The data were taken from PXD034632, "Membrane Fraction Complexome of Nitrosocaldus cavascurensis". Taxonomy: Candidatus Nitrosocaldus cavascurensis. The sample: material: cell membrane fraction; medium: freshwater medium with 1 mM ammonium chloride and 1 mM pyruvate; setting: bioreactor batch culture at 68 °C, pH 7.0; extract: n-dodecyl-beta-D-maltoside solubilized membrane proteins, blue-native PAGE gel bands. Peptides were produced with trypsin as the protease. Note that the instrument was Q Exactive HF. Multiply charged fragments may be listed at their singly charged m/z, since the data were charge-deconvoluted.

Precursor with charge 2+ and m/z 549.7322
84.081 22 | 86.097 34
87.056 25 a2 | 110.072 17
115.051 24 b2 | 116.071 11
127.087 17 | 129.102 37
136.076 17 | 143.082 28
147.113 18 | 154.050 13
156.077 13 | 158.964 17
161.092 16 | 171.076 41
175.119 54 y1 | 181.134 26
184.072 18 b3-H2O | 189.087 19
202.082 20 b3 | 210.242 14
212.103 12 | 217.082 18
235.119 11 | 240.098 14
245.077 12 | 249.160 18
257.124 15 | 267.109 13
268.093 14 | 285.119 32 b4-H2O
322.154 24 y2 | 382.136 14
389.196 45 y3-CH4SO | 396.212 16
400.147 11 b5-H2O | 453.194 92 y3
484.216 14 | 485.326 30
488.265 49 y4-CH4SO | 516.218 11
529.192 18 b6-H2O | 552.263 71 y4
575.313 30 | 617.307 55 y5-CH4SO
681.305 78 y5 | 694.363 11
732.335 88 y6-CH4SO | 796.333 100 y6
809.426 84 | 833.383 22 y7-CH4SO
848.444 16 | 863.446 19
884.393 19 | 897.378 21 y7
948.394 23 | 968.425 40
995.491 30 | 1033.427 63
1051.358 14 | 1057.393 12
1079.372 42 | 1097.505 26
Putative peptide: GGSTDEVMM[Oxidation]R
Posterior probability: 0.90
Alternative assignments: GGSTDEVM[Oxidation]MR (0.05)
The peaks do not settle the modification site.
Mods: oxidation on M9; Chemical formula: C41H71N13O18S2; Calculated mass: 1097.4481 Da; Cleavages seen: 8 of 9; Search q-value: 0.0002; Order not shown by the fragments: none